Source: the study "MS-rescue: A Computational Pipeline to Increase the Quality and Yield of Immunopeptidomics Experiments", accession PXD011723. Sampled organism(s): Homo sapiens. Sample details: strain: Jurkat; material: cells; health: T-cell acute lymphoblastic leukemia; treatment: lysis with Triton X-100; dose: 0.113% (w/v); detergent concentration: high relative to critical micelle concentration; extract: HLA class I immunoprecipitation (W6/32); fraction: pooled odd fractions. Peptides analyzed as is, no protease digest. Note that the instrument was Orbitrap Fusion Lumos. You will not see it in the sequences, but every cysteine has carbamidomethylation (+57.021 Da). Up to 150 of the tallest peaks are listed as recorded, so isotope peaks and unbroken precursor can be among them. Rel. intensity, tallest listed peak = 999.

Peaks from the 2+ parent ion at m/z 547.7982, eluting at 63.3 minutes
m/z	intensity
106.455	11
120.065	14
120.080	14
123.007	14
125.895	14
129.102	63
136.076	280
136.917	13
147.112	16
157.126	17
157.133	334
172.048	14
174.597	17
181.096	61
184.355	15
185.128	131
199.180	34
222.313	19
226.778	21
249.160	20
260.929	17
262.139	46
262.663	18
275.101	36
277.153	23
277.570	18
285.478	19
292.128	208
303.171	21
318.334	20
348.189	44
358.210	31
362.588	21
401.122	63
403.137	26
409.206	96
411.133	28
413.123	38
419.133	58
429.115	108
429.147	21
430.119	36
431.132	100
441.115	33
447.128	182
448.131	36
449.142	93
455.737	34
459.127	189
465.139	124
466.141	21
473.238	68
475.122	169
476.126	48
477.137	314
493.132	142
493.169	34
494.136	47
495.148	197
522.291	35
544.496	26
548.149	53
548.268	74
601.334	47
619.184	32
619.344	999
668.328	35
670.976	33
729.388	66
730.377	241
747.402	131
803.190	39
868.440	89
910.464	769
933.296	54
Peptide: ALYQPLFDK (confidence 0.99)
Modifications: none
Molecular formula: C53H79N11O14
Precursor mass error: +1.0 ppm
Explained intensity: 55%
Order taken from the database: A1-L2
Peak identities: 147.112 is y1; 262.139 is y2; 409.206 is y3; 522.291 is y4; 619.344 is y5; 747.402 is y6; 910.464 is y7; 455.737 is y7++; 185.128 is b2; 348.189 is b3; 129.102 is y1-H2O; 601.334 is y5-H2O; 729.388 is y6-H2O; 730.377 is y6-NH3; 157.133 is a2; 249.160 is internal LY-CO; 277.153 is internal LY; 292.128 is internal YQ; 358.210 is internal PLF; 473.238 is internal PLFD; 120.080 is imm. F; 136.076 is imm. Y